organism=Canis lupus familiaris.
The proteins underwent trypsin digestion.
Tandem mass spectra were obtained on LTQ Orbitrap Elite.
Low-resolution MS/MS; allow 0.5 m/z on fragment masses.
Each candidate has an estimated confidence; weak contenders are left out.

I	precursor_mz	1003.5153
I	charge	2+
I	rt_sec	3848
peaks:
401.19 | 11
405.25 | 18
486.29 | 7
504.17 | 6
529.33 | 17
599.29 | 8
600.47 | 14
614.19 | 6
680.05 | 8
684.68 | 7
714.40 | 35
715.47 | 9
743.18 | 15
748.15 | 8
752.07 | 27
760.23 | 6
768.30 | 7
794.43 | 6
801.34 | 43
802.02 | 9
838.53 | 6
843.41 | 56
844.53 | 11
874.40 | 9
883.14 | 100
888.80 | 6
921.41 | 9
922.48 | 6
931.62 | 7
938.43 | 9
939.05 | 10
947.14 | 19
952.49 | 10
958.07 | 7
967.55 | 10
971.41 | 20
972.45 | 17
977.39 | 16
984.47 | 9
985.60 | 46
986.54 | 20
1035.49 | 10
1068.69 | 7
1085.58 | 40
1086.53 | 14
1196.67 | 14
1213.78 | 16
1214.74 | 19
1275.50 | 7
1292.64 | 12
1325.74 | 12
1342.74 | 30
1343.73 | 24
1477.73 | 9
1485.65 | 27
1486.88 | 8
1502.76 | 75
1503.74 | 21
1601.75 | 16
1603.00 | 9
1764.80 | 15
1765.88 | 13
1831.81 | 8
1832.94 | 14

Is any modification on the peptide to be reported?
Yes. The peptide carries the following: carbamidomethylation on C5.

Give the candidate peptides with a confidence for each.
IQYVC(cam)EQNKENAQLIR (99%)

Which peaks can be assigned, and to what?
  401.19 y(3) +LIR
  529.33 y(4) +Q
  600.47 y(5) +A
  714.40 y(6) +N
  843.41 y(7) +E
  971.41 y(8) +K
  1085.58 y(9) +N
  1213.78 y(10) +Q
  1342.74 y(11) +E
  1502.76 y(12) +C(cam)
  752.07 y(12)^2
  1601.75 y(13) +V
  801.34 y(13)^2
  1764.80 y(14) +Y
  883.14 y(14)^2
  947.14 y(15)^2 +Q
  405.25 b(3) +IQY
  504.17 b(4) +V
  921.41 b(7) +C(cam)EQ
  1035.49 b(8) +N
  1292.64 b(10) +KE
  1477.73 b(12) +NA
  1831.81 b(15) +QLI
  1068.69 y(9)-17
  1196.67 y(10)-17
  1325.74 y(11)-17
  1485.65 y(12)-17
  1275.50 b(10)-17
  794.43 b(13)-18^2
  715.47 y(6) iso1
  844.53 y(7) iso1
  922.48 b(7) iso1
  1086.53 y(9) iso1
  1343.73 y(11) iso1
  1503.74 y(12) iso1
  1765.88 y(14) iso1